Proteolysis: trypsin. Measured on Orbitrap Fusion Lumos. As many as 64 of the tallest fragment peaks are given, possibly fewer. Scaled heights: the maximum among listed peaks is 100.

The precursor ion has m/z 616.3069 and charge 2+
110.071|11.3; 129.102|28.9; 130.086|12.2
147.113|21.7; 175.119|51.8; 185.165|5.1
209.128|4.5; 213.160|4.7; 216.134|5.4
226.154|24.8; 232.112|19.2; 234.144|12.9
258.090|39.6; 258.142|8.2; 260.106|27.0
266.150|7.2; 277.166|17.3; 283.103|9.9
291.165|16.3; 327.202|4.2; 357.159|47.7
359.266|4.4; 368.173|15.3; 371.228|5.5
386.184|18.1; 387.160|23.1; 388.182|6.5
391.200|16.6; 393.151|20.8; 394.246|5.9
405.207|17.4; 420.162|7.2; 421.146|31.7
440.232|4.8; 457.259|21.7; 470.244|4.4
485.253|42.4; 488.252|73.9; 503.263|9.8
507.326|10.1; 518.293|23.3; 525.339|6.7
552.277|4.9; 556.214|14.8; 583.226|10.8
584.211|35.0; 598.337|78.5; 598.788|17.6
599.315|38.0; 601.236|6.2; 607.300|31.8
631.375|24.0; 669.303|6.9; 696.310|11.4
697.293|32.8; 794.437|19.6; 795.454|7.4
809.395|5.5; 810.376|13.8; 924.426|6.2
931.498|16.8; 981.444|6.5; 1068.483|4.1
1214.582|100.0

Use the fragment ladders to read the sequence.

A neutral mass of 1230.599 Da follows from the precursor at m/z 616.3069 with charge 2+.

y series (read from the C-terminus; start 19.018, water plus a proton):
y1 147.113: +128.095 = K
y2 234.144: +87.031 = S
y3 291.165: +57.021 = G
y4 405.207: +114.042 = N
y5 518.293: +113.086 = L/I
y6 631.375: +113.082 = L/I
y7 794.437: +163.062 = Y
y8 931.498: +137.061 = H
Mass difference, last y ion to MH+: 300.11 = maybe H + Y, or N + W; order not shown

So far the sequence reads [300.11 Da]HYLLNGSK, with masses in place of the unread parts. Leu and Ile weigh the same, so both are written L.

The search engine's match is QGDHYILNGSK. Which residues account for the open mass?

300.11 Da is QGD, whose residues add up to 300.107.
Calculated mass 1230.599 Da; observed 1230.599 Da.

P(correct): 0.99
Matched peaks:
110.071 → imm H
129.102 → y1-H2O
130.086 → y1-NH3
147.113 → y1
216.134 → y2-H2O
234.144 → y2
283.103 → b3-H2O
291.165 → y3
388.182 → y4-NH3
405.207 → y4
420.162 → b4-H2O
421.146 → b4-NH3
518.293 → y5
552.277 → y10++
583.226 → b5-H2O
584.211 → b5-NH3
601.236 → b5
607.300 → precursor-H2O++
631.375 → y6
696.310 → b6-H2O
697.293 → b6-NH3
794.437 → y7
809.395 → b7-H2O
810.376 → b7-NH3
924.426 → b8-NH3
931.498 → y8
981.444 → b9-NH3